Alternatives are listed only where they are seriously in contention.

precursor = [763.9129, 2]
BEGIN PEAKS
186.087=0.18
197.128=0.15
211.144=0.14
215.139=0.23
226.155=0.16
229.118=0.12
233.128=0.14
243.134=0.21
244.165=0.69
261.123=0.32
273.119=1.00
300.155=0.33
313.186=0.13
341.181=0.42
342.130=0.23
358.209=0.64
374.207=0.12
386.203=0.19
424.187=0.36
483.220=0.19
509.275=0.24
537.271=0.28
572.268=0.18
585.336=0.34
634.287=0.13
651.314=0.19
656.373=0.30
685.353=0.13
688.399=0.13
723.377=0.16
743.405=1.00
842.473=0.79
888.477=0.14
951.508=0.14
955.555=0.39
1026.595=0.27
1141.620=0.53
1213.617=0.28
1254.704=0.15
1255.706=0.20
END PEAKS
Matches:
1. SGQIDALVSAGGINPK: 0.99
Mods: none | Formula: C65H111N19O23 | Mass error: +0.8 ppm | Matched intensity: 69% | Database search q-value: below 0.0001 | Source protein: Peptide ABC transporter, periplasmic peptide-binding protein, putative (CT1420, Q8KCJ8) | Protein's organism: Chlorobaculum tepidum | Precursor neutral mass: 1525.811 Da | Order not shown by the fragments: S1-Q3, G11-I13, P15-K16
Assignments:
BEGIN PEAKS
186.087=0.18 int GQ
197.128=0.15 unknown
211.144=0.14 unknown
215.139=0.23 unknown
226.155=0.16 y(2)-H2O
229.118=0.12 int ID
233.128=0.14 unknown
243.134=0.21 unknown
244.165=0.69 y(2)
261.123=0.32 unknown
273.119=1.00 b(3)
300.155=0.33 int IDA
313.186=0.13 unknown
341.181=0.42 y(3)-NH3
342.130=0.23 unknown
358.209=0.64 y(3)
374.207=0.12 unknown
386.203=0.19 b(4)
424.187=0.36 unknown
483.220=0.19 b(5)-H2O
509.275=0.24 unknown
537.271=0.28 unknown
572.268=0.18 b(6)
585.336=0.34 y(6)
634.287=0.13 unknown
651.314=0.19 unknown
656.373=0.30 y(7)
685.353=0.13 b(7)
688.399=0.13 unknown
723.377=0.16 unknown
743.405=1.00 y(8)
842.473=0.79 y(9)
888.477=0.14 unknown
951.508=0.14 unknown
955.555=0.39 y(10)
1026.595=0.27 y(11)
1141.620=0.53 y(12)
1213.617=0.28 unknown
1254.704=0.15 y(13)
1255.706=0.20 y(13) isotope
END PEAKS

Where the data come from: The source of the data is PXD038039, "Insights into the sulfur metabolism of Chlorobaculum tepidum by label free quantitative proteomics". Sample species: Chlorobaculum tepidum TLS. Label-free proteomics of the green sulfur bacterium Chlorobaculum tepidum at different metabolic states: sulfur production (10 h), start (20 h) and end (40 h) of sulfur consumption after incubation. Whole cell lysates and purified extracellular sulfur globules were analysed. Conditions of this sample: material: whole cell lysate; time: 20 hours post incubation. Protease: trypsin. Fragmentation method: HCD.